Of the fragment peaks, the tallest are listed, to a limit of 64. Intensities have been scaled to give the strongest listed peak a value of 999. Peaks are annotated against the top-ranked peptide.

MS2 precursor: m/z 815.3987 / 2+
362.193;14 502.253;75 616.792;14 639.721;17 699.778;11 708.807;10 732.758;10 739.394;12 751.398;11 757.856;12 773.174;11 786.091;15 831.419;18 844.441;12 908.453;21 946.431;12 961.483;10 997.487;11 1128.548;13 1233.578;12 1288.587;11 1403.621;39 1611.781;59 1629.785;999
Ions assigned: 502.253 is y4, 831.419 is y6, 946.431 is y7, 1128.548 is b10, 1288.587 is y11, 1403.621 is y12, 1629.785 is p
Best hit: LLDGPSTDK[hydroxyisobutyryl]DPEEK
Confidence: 40%
Runners-up: other (60%)
Neutral mass: 1628.783 Da

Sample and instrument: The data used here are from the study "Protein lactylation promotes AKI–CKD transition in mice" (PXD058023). Origin (species): Mus musculus. Recorded for this sample: material: kidney. The protease used was trypsin. Acquired on timsTOF Pro. These are deconvoluted peaks, so an ion of higher charge, the precursor included, can appear at its 1+ m/z.